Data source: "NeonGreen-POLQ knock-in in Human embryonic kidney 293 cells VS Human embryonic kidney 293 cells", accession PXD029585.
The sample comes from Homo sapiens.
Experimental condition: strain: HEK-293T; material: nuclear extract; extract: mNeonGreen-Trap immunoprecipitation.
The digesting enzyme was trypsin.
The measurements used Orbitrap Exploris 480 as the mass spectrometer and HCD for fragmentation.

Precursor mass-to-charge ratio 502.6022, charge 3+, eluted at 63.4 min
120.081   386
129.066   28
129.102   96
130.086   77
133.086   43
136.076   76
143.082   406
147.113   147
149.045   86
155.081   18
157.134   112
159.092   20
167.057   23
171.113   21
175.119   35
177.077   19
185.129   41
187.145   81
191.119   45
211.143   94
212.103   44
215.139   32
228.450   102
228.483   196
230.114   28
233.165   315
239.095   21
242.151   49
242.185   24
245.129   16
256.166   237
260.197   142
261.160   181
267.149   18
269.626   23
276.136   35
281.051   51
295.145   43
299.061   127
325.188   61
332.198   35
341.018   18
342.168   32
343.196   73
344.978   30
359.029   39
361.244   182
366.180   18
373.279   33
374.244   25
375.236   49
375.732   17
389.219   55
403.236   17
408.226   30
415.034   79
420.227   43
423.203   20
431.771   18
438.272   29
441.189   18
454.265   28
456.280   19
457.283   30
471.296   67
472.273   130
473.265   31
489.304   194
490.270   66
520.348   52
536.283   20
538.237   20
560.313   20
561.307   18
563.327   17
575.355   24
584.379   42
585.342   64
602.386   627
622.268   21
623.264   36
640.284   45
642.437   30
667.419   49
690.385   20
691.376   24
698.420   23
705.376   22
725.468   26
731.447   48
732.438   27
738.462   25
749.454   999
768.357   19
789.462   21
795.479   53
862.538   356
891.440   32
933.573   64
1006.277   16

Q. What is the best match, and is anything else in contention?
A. QHGPYGAGAFFILK, probability 99%

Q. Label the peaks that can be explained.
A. 120.081 is imm. F, 129.102 is y1-H2O, 130.086 is y1-NH3, 136.076 is imm. Y, 147.113 is y1, 187.145 is y3²⁺, 242.185 is y2-H2O, 260.197 is y2, 373.279 is y3, 520.348 is y4, 622.268 is b6-H2O, 623.264 is b6-NH3, 640.284 is b6, 667.419 is y5, 738.462 is y6, 795.479 is y7
Another precursor seems to contribute: AALFLQTLK [z=2] - 143.082 is b2, 256.166 is b3, 361.244 is y3, 403.236 is b4, 489.304 is y4, 602.386 is y5, 749.454 is y6, 862.538 is y7, 933.573 is y8